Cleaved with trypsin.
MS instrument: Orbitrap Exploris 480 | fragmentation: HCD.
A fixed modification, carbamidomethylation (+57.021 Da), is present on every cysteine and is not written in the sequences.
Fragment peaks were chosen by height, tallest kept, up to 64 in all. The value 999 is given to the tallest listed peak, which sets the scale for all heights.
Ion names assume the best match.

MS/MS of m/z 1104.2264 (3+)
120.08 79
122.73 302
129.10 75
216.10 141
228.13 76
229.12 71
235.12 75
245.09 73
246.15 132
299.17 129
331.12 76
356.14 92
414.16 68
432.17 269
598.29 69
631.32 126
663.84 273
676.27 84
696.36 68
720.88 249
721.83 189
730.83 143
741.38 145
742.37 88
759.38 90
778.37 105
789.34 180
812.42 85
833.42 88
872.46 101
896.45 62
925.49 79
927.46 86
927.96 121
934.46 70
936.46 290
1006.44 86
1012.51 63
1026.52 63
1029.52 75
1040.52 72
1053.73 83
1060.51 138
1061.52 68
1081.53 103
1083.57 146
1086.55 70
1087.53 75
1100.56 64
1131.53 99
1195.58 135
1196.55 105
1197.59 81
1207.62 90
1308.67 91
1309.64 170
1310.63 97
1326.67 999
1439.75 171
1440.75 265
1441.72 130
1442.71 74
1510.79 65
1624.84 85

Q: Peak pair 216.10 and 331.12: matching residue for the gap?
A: The gap amounts to 115.02; the matching residue is aspartate (D) at residue mass 115.03.

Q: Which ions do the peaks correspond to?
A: 246.15 [y2] | 631.32 [y5] | 759.38 [y6] | 872.46 [y7] | 1326.67 [y11] | 663.84 [y11(2+)] | 1439.75 [y12] | 1510.79 [y13] | 1624.84 [y14] | 216.10 [b2] | 331.12 [b3] | 432.17 [b4] | 789.34 [b7] | 1060.51 [b10] | 1131.53 [b11] | 228.13 [y2-H2O] | 229.12 [y2-NH3] | 1308.67 [y11-H2O] | 1309.64 [y11-NH3] | 414.16 [b4-H2O] | 245.09 [int PM[+15.9949]] | 299.17 [int LNA] | 356.14 [int PEE] | 696.36 [int PEEVIQ] | 120.08 [imm F] | 1440.75 [y12 isotope]

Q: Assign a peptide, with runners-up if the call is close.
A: TNDTPM[+15.9949]IGTLAGANSLLNALPEEVIQHTFNL [0.90]; alternatively TNDTP[+15.9949]MIGTLAGANSLLNALPEEVIQHTFNL [0.05]
Positional isomers that this scan does not fully resolve.

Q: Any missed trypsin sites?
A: No missed sites.

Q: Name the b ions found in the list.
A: b2, b3, b4, b7, b10 and b11.

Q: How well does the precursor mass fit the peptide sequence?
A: Compared with the calculated m/z (1104.2256), the error amounts to +0.7 ppm.